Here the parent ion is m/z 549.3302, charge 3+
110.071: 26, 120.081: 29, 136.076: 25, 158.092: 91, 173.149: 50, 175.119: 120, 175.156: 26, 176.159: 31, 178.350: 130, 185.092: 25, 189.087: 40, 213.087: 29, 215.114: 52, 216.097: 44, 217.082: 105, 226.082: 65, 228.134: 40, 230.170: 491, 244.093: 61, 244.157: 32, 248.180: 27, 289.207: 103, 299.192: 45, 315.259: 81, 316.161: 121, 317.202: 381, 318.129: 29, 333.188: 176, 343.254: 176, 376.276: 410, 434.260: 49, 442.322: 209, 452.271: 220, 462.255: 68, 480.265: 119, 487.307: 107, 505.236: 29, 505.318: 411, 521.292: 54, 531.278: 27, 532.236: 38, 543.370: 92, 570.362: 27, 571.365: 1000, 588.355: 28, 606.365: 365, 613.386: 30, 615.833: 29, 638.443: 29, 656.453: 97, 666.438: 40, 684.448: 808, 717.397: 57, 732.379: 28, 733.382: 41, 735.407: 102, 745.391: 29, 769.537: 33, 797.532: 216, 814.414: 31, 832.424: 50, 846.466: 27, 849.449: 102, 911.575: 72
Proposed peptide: [TMT6plex]-IVELLNETEK[TMT6plex], 0.99
Theoretical neutral mass: 1644.9704 Da; Matched intensity: 67%; Backbone bonds with an ion: 9 of 9; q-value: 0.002; Source protein: A-kinase anchor protein 9 (AKAP9, Q99996); Location: 3359-3368; Taxon: Homo sapiens; Order not shown by the fragments: none
Peak annotations: 216.097 (internal NE-CO); 226.082 (internal NE-H2O); 228.134 (internal LN); 230.170 (tag ion); 244.093 (internal NE); 244.157 (y2-H2O²⁺); 315.259 (a1); 343.254 (b1); 376.276 (y1); 442.322 (b2); 487.307 (y2-H2O); 505.318 (y2); 543.370 (a3); 571.365 (b3); 588.355 (y3-H2O); 606.365 (y3); 656.453 (a4); 666.438 (b4-H2O); 684.448 (b4); 717.397 (y4-H2O); 735.407 (y4); 769.537 (a5); 797.532 (b5); 832.424 (y5-NH3); 849.449 (y5); 911.575 (b6)

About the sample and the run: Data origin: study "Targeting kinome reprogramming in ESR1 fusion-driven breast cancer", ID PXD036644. The study's record names Homo sapiens and Mus musculus. Sample details: material: patient-derived xenograft tumor; clinical group: ER-positive breast cancer; fraction: 04. Digestion was done with trypsin. Instrument used: LTQ Orbitrap. Fragmentation used: HCD.